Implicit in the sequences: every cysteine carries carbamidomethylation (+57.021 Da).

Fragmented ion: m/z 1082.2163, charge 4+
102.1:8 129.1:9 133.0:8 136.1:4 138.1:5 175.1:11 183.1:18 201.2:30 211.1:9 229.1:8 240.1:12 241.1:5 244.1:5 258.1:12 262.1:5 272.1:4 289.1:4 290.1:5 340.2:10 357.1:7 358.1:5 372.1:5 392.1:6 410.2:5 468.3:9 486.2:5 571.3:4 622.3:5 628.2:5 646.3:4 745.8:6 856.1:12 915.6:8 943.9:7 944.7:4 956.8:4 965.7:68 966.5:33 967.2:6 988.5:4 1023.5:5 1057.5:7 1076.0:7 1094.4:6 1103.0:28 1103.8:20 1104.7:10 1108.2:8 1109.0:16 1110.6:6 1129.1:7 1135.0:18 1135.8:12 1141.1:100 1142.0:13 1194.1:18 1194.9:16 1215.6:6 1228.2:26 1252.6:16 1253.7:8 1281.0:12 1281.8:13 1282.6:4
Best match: EVEQCTCPPGYRGPSCQDCDTGYTRVPSGLYLGTCER (prob. 0.90)
PTMs: only the fixed ones | Molecular formula: C177H273N53O64S5 | Theoretical neutral mass: 4324.8340 Da | Bond coverage: 10 of 36 | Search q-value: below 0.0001 | From protein: Basement membrane-specific heparan sulfate proteoglycan core protein (Hspg2, Q05793) | Observed mass: 4324.836 Da
Fragment matches: 102.1 (a1), 136.1 (imm. Y), 175.1 (y1), 201.2 (a2), 211.1 (b2-H2O), 229.1 (b2), 340.2 (b3-H2O), 468.3 (b4-H2O), 486.2 (b4), 622.3 (y5), 628.2 (b5-H2O), 646.3 (b5), 965.7 (y17^2), 1076.0 (y28^3), 1103.0 (y19^2), 1194.1 (y31^3), 1215.6 (y21-H2O^2), 1252.6 (y11), 1253.7 (y11 M+1), 1281.0 (y33^3)

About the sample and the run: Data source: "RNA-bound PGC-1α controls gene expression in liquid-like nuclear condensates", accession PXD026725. Sample from Mus musculus. The proteins underwent trypsin digestion. Fragment m/z values are accurate only to about 0.5.